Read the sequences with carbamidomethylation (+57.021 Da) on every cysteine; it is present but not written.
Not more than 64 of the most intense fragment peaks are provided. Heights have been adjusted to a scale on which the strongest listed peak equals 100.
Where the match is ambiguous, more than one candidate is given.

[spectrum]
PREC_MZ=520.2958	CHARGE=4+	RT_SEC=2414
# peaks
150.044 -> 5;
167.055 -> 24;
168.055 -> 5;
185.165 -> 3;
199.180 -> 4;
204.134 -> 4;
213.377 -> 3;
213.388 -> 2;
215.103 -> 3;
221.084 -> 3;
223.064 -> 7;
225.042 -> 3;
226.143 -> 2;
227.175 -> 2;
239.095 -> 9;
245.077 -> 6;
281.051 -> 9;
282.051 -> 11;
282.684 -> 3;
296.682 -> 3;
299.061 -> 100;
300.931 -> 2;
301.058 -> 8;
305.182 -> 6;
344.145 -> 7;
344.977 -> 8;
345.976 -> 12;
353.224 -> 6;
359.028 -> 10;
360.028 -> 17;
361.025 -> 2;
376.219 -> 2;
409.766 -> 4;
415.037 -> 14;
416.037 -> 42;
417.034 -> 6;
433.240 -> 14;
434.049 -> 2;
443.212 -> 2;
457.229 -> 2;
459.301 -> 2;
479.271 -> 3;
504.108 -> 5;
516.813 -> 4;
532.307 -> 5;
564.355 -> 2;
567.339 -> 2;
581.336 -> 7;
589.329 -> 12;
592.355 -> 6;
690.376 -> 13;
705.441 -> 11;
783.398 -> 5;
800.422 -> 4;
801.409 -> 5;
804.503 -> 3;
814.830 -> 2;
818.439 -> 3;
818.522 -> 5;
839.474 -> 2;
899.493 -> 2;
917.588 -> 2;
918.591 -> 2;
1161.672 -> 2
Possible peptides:
  KHNVLLIVDEVQTGVGATGK, 99%
Molecular formula: C91H156N26O29
Calculated mass: 2077.1532 Da
Mass error: +0.5 ppm
Share of listed intensity explained: 28%
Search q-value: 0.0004
Residues the ladder does not order: K1-V4, G19-K20
Explained peaks: 433.240 (y5), 690.376 (y8), 589.329 (y7), 705.441 (b6), 581.336 (b10++), 344.145 (int VDE), 305.182 (y3), 353.224 (b6++), 592.355 (b5), 818.522 (b7), 801.409 (y9-NH3), 532.307 (y6), 204.134 (y2), 800.422 (y9-H2O), 516.813 (b9++), 409.766 (b7++), 296.682 (b5++), 479.271 (b4), 818.439 (y9), 457.229 (int IVDE), 1161.672 (b10), 459.301 (b8++), 443.212 (int VDEV), 899.493 (y10-H2O), 376.219 (y4), 917.588 (b8)

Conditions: Sample conditions: organism: Botrytis cinerea; strain: B05.10; material: mycelium; genotype: wild type; medium: YEPD; extract: anti-lactyllysine enriched tryptic peptides. Proteins were subjected to digestion with trypsin. The mass spectrometer used was Q Exactive HF, with HCD as the fragmentation method.